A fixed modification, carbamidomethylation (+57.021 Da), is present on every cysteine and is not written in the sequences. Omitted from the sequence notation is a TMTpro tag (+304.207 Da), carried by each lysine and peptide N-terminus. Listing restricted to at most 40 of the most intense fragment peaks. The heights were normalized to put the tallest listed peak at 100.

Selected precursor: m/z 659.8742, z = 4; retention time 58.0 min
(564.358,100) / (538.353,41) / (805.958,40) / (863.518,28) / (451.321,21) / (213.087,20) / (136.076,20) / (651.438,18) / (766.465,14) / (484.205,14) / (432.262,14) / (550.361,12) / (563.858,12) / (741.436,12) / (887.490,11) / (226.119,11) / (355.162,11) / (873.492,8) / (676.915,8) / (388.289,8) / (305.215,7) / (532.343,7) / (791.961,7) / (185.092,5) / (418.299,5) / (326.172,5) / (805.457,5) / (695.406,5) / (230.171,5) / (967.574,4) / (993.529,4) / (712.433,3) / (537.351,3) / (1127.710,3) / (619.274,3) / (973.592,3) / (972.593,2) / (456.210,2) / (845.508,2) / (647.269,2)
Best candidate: LNYKPQEEYPDLSK 0.99
Modifications: only the fixed ones
Calculated mass: 2635.4679 Da
Precursor mass error: -0.1 ppm
Bonds covered: 12 of 13
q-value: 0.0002
From protein: Creatine kinase M-type (Ckm, P07310)
Protein's organism: Mus musculus
Precursor neutral mass: 2635.468 Da
Ion assignments:
136.08	Y immonium
185.09	int PD-CO
213.09	int PD
226.12	int PQ
305.22	cleaved tag
326.17	int PDL
355.16	int PQE
418.30	b1
432.26	y5²⁺
451.32	y1
484.21	int PQEE
532.34	b2
538.35	y2
564.36	b4²⁺
647.27	int PQEEY
651.44	y3
676.92	b6²⁺
695.41	b3
741.44	b7²⁺
766.47	y4
805.96	b8²⁺
845.51	y5-H2O
863.52	y5
887.49	b9²⁺
993.53	b11²⁺
1127.71	b4

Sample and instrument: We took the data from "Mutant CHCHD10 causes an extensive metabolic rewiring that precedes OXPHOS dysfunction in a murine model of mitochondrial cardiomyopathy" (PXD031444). The sample is from Mus musculus. Recorded for this sample: material: heart. Protein cleavage by trypsin. Data were collected with HCD fragmentation on Orbitrap Fusion Lumos.